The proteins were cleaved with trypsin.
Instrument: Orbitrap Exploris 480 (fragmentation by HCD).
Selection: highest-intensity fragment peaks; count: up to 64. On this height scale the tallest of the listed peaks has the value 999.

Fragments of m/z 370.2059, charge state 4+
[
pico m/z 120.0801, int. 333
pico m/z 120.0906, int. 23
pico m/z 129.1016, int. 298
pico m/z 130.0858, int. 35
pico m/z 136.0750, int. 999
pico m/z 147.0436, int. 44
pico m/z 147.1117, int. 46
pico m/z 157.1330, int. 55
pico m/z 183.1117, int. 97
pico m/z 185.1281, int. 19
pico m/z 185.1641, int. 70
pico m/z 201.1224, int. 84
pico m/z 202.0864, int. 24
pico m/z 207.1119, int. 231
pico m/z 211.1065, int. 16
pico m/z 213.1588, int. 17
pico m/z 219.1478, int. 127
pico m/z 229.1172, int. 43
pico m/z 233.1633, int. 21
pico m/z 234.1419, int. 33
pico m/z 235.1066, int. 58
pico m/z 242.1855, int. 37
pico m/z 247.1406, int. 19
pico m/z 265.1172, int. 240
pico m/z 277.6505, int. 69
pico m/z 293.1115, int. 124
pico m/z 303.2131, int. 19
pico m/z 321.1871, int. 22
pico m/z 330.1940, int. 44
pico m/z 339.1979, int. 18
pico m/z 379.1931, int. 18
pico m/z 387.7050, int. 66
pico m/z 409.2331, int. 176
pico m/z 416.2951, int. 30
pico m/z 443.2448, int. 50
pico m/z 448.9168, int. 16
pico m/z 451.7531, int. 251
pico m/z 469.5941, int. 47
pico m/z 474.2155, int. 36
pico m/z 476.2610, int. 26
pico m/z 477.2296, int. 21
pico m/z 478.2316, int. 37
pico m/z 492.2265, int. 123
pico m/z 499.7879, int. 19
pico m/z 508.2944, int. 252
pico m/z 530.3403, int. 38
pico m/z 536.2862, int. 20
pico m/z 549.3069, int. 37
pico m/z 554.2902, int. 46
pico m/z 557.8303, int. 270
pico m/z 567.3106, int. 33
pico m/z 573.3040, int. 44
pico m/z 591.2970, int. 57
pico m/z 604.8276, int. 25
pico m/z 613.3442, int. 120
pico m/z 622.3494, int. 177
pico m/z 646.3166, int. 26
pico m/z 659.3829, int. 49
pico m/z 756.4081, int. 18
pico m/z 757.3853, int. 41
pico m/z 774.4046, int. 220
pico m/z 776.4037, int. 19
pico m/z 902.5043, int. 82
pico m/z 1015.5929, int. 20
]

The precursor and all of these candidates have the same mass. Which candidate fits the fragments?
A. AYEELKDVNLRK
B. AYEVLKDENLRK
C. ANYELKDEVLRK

B; AYEVLKDENLRK. The matched b and y ions number 8 for A, 17 for B and 4 for C.

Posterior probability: 99%
Explained peaks:
y1-H2O+: 129.1016
y1-NH3+: 130.0858
imm Y: 136.0750
y1+: 147.1117
internal VL-CO: 185.1641
internal EV-CO: 201.1224
a2+: 207.1119
internal EV-H2O: 211.1065
internal VL: 213.1588
internal EV: 229.1172
b2+: 235.1066
internal LK: 242.1855
internal YE-CO: 265.1172
internal YE: 293.1115
y2+: 303.2131
y5-H2O++: 321.1871
y5++: 330.1940
y8+++: 339.1979
y6-NH3++: 379.1931
y6++: 387.7050
y3+: 416.2951
y7-NH3++: 443.2448
y7++: 451.7531
y11+++: 469.5941
y8-NH3++: 499.7879
y8++: 508.2944
y4+: 530.3403
y9++: 557.8303
y10-H2O++: 613.3442
y10++: 622.3494
y5+: 659.3829
y6-H2O+: 756.4081
y6-NH3+: 757.3853
y6+: 774.4046
y7+: 902.5043
y8+: 1015.5929